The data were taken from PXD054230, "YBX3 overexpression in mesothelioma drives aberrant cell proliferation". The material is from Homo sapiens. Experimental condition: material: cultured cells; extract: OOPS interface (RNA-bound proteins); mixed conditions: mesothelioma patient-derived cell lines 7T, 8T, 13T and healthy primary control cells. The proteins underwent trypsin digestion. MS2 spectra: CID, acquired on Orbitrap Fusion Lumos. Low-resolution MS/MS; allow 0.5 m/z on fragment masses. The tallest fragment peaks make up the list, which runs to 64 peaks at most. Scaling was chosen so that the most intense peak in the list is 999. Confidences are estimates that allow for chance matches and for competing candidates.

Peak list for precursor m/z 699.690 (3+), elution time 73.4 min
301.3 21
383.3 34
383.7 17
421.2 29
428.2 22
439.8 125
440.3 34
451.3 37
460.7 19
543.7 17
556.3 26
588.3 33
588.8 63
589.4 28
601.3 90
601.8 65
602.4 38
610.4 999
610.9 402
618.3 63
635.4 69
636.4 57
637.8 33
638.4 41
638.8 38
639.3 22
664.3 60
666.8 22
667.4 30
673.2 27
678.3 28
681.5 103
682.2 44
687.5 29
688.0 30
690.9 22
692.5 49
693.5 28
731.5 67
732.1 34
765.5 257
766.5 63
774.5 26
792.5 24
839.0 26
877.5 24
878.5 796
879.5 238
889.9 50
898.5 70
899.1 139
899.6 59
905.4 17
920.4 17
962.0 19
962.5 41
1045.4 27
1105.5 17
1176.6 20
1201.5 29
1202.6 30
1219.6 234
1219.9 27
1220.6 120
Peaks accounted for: y3 = 421.2 | b5(2+) = 439.8 | y10-H2O(2+) or b3-NH3 = 601.3 | y10(2+) = 610.4 | b3 = 618.3 | y5 = 664.3 | y11(2+) = 666.8 | b4 = 765.5 | b4 iso1 = 766.5 | y6 = 792.5 | b12(2+) = 839.0 | b5 = 878.5 | b5 iso1 = 879.5 | y7 = 920.4 | y10 = 1219.6
Ranked matches: {"[+304.2071]-ALEFIPSDQQNEM[+15.9949]VR": "99%"}
PTMs: a TMTpro tag on the N-terminus and oxidation on M13 | Chemical formula: C84[13C]7H146N22[15N]2O30S | Calculated monoisotopic mass: 2096.0533 Da | Bond coverage: 7 of 14 | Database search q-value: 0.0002 | Protein's organism: Homo sapiens | Neutral mass: 2096.048 Da | Order not shown by the fragments: A1-E3, P6-D8, N11-E12, M13-R15